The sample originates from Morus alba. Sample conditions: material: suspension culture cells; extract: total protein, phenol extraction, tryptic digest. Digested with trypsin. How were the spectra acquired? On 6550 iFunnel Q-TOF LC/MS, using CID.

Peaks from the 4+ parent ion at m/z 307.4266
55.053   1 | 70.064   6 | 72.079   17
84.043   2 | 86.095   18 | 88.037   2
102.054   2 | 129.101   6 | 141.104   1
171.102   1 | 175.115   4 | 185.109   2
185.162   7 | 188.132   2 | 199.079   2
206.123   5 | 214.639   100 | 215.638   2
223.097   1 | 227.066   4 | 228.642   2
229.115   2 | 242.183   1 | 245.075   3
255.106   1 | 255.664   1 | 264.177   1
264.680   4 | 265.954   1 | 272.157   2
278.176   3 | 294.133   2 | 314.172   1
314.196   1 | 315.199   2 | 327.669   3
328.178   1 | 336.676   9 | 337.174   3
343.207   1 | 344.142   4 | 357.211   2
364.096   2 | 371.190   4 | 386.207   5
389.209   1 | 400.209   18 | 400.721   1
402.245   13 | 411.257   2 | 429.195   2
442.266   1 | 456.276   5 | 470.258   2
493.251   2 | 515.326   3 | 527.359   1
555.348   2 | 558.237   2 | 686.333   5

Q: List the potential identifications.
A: IKDVVEDPRR - high, 99%

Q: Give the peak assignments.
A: y3++ 214.639, imm. L/I 86.095, b7++ 400.209, imm. V 72.079, y5++ 336.676, imm. P 70.064, y3-NH3++ 206.123, b4+ 456.276, y6++ 386.207, VED internal 344.142, ED-H2O internal 227.066, y1+ 175.115, ED internal 245.075, y5-H2O++ 327.669, b5++ 278.176, b4++ 228.642, b5+ 555.348, y4++ 272.157, b3+ 357.211, imm. E-H2O 84.043, imm. E 102.054, y8++ 493.251, VE internal 229.115, DVV internal 314.172, KDVV internal 442.266, b2+ 242.183, y2-NH3+ 314.196